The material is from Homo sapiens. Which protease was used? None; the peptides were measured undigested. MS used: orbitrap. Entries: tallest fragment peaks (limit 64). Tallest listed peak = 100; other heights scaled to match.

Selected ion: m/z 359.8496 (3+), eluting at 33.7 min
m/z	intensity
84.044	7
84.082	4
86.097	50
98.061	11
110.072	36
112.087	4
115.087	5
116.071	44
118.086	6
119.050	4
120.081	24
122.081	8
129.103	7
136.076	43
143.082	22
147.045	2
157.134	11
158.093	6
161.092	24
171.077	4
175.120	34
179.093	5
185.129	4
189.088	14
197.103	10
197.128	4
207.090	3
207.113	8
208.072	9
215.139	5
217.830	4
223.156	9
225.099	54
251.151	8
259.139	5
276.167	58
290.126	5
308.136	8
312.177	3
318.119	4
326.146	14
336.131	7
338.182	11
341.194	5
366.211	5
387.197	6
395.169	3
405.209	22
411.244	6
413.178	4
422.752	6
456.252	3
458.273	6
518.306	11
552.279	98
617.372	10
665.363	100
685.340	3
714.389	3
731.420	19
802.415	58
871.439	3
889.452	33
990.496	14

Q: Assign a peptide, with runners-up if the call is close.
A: STSHIFETR (confidence 99%)

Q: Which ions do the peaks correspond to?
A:
y(5) 665.363
y(4) 552.279
y(2) 276.167
y(6) 802.415
int. SH 225.099
immonium L/I 86.097
immonium H 110.072
y(1) 175.120
y(7) 889.452
immonium F 120.081
a(2) 161.092
y(3) 405.209
int. TSH 326.146
b(2) 189.088
y(8) 990.496
int. SHI 338.182
int. SH-CO 197.103
int. HI-CO 223.156
int. TSH-H2O 308.136
int. HI 251.151
immonium E-H2O 84.044
y(1)-NH3 158.093
y(3)-H2O 387.197
y(2)-NH3 259.139
immonium R-NH3 112.087
b(4) 413.178
b(2)-H2O 171.077
b(4)-H2O 395.169
b(4)++ 207.090
y(7)-H2O 871.439

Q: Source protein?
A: Proteasome activator complex subunit 4 (PSME4, Q14997), residues 613 to 621.

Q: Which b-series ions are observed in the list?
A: b2 and b4.

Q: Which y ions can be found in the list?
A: y1, y2, y3, y4, y5, y6, y7 and y8.